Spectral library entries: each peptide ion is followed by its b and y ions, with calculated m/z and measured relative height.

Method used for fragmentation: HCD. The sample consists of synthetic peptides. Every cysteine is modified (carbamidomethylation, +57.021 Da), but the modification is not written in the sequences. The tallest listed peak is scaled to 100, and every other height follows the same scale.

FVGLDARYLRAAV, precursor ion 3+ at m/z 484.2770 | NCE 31
- 602.844	100.0 = y11²⁺
- 460.277	24.0 = y8²⁺
- 652.378	16.0 = y12²⁺
- 247.144	6.0 = b2
- 517.791	5.0 = y9²⁺
- 518.285	2.0 = b9²⁺
- 574.333	2.0 = y10²⁺
- 304.166	1.0 = b3
- 416.262	1.0 = y4
- 692.409	1.0 = y6

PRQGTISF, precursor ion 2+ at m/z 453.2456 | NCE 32
- 166.086	100.0 = y1
- 540.289	86.0 = b5
- 253.118	73.0 = y2
- 653.373	60.0 = b6
- 740.405	20.0 = b7
- 254.161	15.0 = b2
- 270.648	12.0 = b5²⁺
- 370.706	10.0 = b7²⁺
- 439.241	9.0 = b4
- 382.220	3.0 = b3
- 808.431	3.0 = y7
- 327.190	2.0 = b6²⁺
- 220.124	1.0 = b4²⁺

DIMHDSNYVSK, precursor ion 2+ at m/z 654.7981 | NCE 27
- 540.743	100.0 = y9²⁺
- 475.222	75.9 = y8²⁺
- 234.145	55.2 = y2
- 949.437	51.7 = y8
- 812.378	48.3 = y7
- 976.383	34.5 = b8
- 1075.451	34.5 = b9
- 229.118	27.6 = b2
- 1080.478	24.1 = y9
- 597.285	17.2 = y10²⁺
- 697.352	17.2 = y6
- 813.320	17.2 = b7
- 147.113	13.8 = y1
- 612.245	13.8 = b5
- 333.213	10.3 = y3
- 497.218	10.3 = b4
- 1162.483	6.9 = b10
- 699.277	3.4 = b6

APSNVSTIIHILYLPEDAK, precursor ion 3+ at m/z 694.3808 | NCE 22
- 806.951	100.0 = y14²⁺
- 510.777	88.0 = b10²⁺
- 567.319	82.1 = b11²⁺
- 957.023	78.0 = y17²⁺
- 948.504	60.0 = y8
- 623.861	56.0 = b12²⁺
- 835.420	56.0 = y7
- 218.150	42.0 = y2
- 559.272	40.0 = y5
- 469.241	38.0 = b5
- 169.097	28.0 = b2
- 599.827	24.0 = y10²⁺
- 672.356	24.0 = y6
- 856.485	24.0 = y15²⁺
- 932.496	24.0 = b17²⁺
- 1061.588	24.0 = y9
- 705.393	22.0 = b13²⁺
- 913.507	22.0 = y16²⁺
- 761.935	18.0 = b14²⁺
- 763.435	16.0 = y13²⁺
- 370.172	12.0 = b4
- 883.488	12.0 = b9
- 256.129	10.0 = b3
- 656.369	10.0 = y11²⁺
- 147.113	8.0 = y1
- 1005.549	8.0 = y18²⁺
- 333.177	6.0 = y3
- 712.911	6.0 = y12²⁺
- 770.404	6.0 = b8
- 1020.547	6.0 = b10
- 1198.647	6.0 = y10
- 556.273	4.0 = b6
- 1522.863	4.0 = b14
- 531.297	2.0 = y9²⁺
- 657.320	2.0 = b7
- 968.015	2.0 = b18²⁺

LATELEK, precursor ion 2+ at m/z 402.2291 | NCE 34
- 690.367	100.0 = y6
- 619.330	96.0 = y5
- 389.239	79.0 = y3
- 276.155	63.0 = y2
- 147.113	54.0 = y1
- 185.128	45.0 = b2
- 518.282	27.0 = y4
- 415.219	16.0 = b4

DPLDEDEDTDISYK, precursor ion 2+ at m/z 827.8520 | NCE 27
- 1329.533	100.0 = y11
- 441.198	46.0 = b4
- 1214.506	44.0 = y10
- 397.208	43.0 = y3
- 1085.463	43.0 = y9
- 326.171	40.0 = b3
- 213.087	39.0 = b2
- 770.339	35.0 = y13²⁺
- 570.241	28.0 = b5
- 1442.617	23.0 = y12
- 970.436	22.0 = y8
- 841.394	21.0 = y7
- 510.292	18.0 = y4
- 726.367	14.0 = y6
- 310.176	13.0 = y2
- 685.268	13.0 = b6
- 147.113	10.0 = y1
- 1145.412	10.0 = b10
- 814.310	9.0 = b7
- 1258.496	8.0 = b11
- 625.319	6.0 = y5
- 929.337	5.0 = b8
- 1030.385	4.0 = b9
- 721.812	3.0 = y12²⁺
- 1345.528	2.0 = b12

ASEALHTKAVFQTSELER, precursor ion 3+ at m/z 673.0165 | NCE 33
- 734.368	100.0 = y6
- 633.320	58.3 = y5
- 1009.495	58.3 = y8
- 175.119	51.4 = y1
- 862.427	50.0 = y7
- 773.405	31.9 = y13²⁺
- 359.156	25.0 = b4
- 159.076	23.6 = b2
- 288.119	22.2 = b3
- 417.246	20.8 = y3
- 1179.600	19.4 = y10
- 838.442	18.1 = b8
- 609.299	15.3 = b6
- 455.243	13.9 = b9²⁺
- 546.288	12.5 = y4
- 909.479	12.5 = b9
- 1108.563	12.5 = y9
- 654.351	11.1 = y11²⁺
- 1008.547	11.1 = b10
- 1408.743	11.1 = y12
- 704.875	9.7 = y12²⁺
- 1307.695	9.7 = y11
- 642.341	8.3 = b12²⁺
- 829.947	8.3 = y14²⁺
- 710.347	6.9 = b7
- 929.987	5.6 = y16²⁺
- 1155.616	5.6 = b11
- 578.311	4.2 = b11²⁺
- 973.503	4.2 = y17²⁺

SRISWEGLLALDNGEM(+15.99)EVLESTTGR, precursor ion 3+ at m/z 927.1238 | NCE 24
- 763.394	100.0 = y7
- 521.268	63.1 = y5
- 650.310	63.1 = y6
- 929.484	47.4 = b8
- 1042.568	47.4 = b9
- 1113.605	47.4 = b10
- 557.306	31.6 = b10²⁺
- 862.463	31.6 = y8
- 991.505	31.6 = y9
- 1138.541	26.3 = y10
- 1226.689	26.3 = b11
- 434.236	21.1 = y4
- 521.788	21.1 = b9²⁺
- 759.378	21.1 = b6
- 1341.716	21.1 = b12
- 232.140	15.8 = y2
- 333.188	15.8 = y3
- 959.454	15.8 = b17²⁺
- 1008.988	15.8 = b18²⁺
- 1324.605	15.8 = y12
- 1438.648	15.8 = y13
- 1553.675	15.8 = y14
- 465.246	10.5 = b8²⁺
- 569.774	10.5 = y10²⁺
- 719.828	10.5 = y13²⁺
- 756.894	10.5 = b14²⁺
- 816.400	10.5 = b7
- 833.883	10.5 = y15²⁺
- 869.402	10.5 = y16²⁺
- 894.933	10.5 = b16²⁺
- 1267.583	10.5 = y11
- 1455.759	10.5 = b13
- 1666.759	10.5 = y15
- 630.336	5.3 = b5
- 821.415	5.3 = b15²⁺
- 1065.530	5.3 = b19²⁺
- 1130.052	5.3 = b20²⁺
- 1268.615	5.3 = y23²⁺
- 1641.823	5.3 = b15